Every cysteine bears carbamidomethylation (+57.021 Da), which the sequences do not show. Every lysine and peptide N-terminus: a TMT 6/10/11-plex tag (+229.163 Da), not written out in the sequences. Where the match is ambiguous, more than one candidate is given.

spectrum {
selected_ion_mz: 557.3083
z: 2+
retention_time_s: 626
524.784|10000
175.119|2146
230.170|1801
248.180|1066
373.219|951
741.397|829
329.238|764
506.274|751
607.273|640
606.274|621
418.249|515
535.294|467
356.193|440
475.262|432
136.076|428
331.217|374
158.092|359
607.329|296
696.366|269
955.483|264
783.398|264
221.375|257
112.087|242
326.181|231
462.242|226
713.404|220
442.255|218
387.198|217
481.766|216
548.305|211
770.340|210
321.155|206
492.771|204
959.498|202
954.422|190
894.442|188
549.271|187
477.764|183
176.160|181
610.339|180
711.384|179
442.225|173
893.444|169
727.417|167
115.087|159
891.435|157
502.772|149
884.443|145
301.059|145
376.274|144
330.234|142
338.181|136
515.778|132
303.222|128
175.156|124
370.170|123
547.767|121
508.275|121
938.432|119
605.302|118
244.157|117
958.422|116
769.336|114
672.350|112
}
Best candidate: TSPPEPTR
Certainty: probable
Precursor mass error: -0.7 ppm
Intensity explained: 28%
Bond coverage: 4 of 7
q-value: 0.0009
Measured neutral mass: 1112.602 Da
Order not shown by the fragments: P3-E5, P6-T7
Matched peaks:
mz,ion
175.119,y1
230.170,whole tag
373.219,y3
741.397,b5
418.249,b2
356.193,y3-17
331.217,b1
158.092,y1-17
696.366,y6
783.398,y7
112.087,R-17 immonium
713.404,a5
548.305,p-18(2+)
303.222,a1

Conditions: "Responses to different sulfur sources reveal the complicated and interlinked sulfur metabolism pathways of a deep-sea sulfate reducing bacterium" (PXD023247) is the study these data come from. The sample analysed here came from Oceanidesulfovibrio marinus. Experimental condition: run type: fraction series; strain: CS1; material: cells. The proteins were cleaved with trypsin. Fragment spectra were generated by HCD and measured on Q Exactive Plus.